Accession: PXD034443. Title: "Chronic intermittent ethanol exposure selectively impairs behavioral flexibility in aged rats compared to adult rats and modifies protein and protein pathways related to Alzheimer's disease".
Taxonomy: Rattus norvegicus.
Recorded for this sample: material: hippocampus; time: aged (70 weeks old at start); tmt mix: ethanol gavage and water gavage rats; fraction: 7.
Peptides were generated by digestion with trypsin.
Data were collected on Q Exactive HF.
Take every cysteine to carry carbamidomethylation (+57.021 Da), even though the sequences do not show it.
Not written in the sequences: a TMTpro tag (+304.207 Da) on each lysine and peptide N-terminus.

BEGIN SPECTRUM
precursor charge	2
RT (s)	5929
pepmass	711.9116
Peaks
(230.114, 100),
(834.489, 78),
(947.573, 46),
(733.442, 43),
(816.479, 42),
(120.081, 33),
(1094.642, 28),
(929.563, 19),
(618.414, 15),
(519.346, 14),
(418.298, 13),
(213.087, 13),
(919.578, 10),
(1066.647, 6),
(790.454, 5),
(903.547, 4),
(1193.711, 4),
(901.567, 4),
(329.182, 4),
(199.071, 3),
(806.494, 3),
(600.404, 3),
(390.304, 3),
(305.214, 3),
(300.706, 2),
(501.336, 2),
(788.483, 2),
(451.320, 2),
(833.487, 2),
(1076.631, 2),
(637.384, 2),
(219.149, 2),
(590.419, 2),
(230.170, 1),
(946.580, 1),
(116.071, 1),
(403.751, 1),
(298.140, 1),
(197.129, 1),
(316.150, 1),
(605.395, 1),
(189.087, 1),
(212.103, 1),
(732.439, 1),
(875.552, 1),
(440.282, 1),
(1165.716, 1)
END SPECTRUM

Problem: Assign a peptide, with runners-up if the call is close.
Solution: LTVDTIFVPN (secure, 99%)

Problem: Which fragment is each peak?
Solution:
- Imm-F, 120.08
- VP internal, 197.13
- y2-H2O, 212.10
- y2-NH3, 213.09
- y2, 230.11
- TVD-H2O internal, 298.14
- whole tag, 305.21
- TVD internal, 316.15
- y3, 329.18
- a1, 390.30
- b1, 418.30
- b2-H2O, 501.34
- b2, 519.35
- a3, 590.42
- b3-H2O, 600.40
- b3, 618.41
- b4, 733.44
- a5, 806.49
- b5-H2O, 816.48
- b5, 834.49
- a6, 919.58
- b6-H2O, 929.56
- b6, 947.57
- a7, 1066.65
- b7-H2O, 1076.63
- b7, 1094.64
- a8, 1165.72
- b8, 1193.71